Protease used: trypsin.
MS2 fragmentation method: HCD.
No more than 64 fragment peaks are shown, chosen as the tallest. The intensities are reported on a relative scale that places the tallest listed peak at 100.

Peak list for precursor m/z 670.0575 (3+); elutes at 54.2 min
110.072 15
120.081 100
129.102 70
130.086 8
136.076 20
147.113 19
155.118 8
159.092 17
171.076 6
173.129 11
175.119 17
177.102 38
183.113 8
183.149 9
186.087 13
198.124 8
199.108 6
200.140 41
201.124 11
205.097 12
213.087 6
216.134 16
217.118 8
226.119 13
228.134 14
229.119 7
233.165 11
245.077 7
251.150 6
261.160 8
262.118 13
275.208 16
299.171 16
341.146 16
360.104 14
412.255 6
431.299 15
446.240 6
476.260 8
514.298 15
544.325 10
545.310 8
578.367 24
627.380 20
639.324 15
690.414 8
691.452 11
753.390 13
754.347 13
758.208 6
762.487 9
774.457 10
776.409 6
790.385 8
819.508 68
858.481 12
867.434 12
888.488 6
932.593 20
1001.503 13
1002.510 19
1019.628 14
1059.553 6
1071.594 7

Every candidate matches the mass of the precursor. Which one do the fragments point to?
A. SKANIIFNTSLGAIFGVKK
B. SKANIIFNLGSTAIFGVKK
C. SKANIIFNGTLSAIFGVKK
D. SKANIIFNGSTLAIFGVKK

Candidate A, SKANIIFNTSLGAIFGVKK.

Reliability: very high, 99%
Assignments: 120.081 [Imm-F], 129.102 [y1-18], 130.086 [y1-17], 147.113 [y1], 173.129 [int SL-28], 177.102 [int FG-28], 183.113 [int SL-18], 186.087 [int AN], 198.124 [b2-18], 199.108 [b2-17], 200.140 [int KA], 201.124 [int SL], 205.097 [int FG], 216.134 [b2], 228.134 [int NI], 233.165 [int IF-28], 261.160 [int IF], 262.118 [int FN], 275.208 [y2], 299.171 [int ANI], 412.255 [int ANII], 431.299 [y4], 514.298 [b5], 578.367 [y5], 627.380 [b6], 691.452 [y6], 762.487 [y7], 774.457 [b7], 819.508 [y8], 858.481 [b17-18(2+)], 888.488 [b8], 932.593 [y9], 1019.628 [y10], 1059.553 [b10-17]